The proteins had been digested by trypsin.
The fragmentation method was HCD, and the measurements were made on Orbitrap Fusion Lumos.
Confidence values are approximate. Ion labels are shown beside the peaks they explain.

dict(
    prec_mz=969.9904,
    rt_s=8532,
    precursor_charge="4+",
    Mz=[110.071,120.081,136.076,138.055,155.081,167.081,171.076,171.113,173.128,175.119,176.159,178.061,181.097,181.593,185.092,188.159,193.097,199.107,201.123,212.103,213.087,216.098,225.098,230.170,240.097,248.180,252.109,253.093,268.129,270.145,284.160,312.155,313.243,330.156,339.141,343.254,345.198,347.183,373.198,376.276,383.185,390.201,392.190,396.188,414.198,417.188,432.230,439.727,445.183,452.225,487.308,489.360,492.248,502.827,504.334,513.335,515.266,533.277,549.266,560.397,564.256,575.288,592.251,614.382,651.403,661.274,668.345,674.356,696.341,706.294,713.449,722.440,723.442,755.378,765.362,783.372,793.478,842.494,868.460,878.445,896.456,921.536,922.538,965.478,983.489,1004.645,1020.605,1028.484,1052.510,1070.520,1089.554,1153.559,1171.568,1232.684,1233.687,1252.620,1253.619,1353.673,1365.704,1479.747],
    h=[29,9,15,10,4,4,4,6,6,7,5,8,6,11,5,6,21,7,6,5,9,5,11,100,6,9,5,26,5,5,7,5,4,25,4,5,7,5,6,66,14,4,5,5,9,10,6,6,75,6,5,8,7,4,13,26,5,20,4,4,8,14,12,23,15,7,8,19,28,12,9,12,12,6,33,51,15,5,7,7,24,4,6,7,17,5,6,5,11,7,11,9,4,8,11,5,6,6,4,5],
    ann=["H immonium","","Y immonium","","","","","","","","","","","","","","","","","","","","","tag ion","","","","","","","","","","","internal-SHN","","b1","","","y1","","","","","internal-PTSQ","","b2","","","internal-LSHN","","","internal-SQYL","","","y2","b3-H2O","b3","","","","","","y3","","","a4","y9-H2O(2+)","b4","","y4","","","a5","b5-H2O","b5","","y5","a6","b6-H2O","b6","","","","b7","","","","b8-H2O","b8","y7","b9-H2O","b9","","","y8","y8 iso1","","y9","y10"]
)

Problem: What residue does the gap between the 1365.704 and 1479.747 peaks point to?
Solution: The peaks are 114.043 apart, matching asparagine (N) with residue mass 114.043.

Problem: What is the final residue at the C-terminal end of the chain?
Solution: The residue is lysine (K).

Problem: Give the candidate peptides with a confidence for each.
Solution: (tmt)-DSTYSLSSTLSLPTSQYLSHNLYSC(cam)EVTHK(tmt) [0.99]

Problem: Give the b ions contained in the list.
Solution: b1, b2, b3, b4, b5, b6, b7, b8 and b9.

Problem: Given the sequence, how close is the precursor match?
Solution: Calculated m/z 969.9896 implies an error of +0.8 ppm.

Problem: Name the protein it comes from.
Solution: Ig-like domain-containing protein (A0A4X1W4H6), residues 193 to 222 (shared; other genes: 8).